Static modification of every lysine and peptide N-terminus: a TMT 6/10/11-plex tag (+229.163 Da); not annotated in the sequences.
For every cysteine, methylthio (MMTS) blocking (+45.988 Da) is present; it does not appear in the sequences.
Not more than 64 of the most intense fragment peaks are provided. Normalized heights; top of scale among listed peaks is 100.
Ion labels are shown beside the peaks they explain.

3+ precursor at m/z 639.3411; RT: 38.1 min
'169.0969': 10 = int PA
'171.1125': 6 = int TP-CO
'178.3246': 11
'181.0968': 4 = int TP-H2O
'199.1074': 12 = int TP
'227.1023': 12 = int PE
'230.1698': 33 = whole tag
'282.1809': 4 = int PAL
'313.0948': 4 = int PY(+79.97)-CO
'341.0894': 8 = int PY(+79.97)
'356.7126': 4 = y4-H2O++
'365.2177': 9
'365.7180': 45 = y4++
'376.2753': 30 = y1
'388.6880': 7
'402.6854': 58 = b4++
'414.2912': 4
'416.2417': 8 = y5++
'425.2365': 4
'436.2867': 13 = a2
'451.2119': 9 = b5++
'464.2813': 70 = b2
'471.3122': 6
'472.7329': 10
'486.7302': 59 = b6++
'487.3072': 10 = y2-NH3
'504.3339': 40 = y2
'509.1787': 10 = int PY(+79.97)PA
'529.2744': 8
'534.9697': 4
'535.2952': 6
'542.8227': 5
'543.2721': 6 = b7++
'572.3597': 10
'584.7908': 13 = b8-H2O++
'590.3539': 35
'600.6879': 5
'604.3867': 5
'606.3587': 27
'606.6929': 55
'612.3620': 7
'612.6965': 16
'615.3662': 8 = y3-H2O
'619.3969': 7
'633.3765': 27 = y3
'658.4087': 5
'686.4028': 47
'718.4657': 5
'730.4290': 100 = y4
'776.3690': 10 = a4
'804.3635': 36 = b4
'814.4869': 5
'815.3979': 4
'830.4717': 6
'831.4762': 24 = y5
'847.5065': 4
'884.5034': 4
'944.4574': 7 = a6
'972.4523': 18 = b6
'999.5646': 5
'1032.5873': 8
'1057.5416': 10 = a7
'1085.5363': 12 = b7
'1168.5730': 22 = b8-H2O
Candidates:
* PHPY(+79.97)PALTPEQK (0.99)
Chemical formula: C80[13C]8H137N18[15N]2O25P; Theoretical neutral mass: 1915.0010 Da; Cleavages seen: 9 of 11; Source protein: Fructose-bisphosphate aldolase A (Aldoa, P05064); Protein positions: 2-13

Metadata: Taxon: Mus musculus. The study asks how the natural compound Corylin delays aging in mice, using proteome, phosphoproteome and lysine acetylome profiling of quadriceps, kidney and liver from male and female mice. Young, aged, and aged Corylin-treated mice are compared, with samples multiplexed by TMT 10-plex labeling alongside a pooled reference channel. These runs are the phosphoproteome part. Enzyme: trypsin. Measured on Orbitrap Fusion Lumos.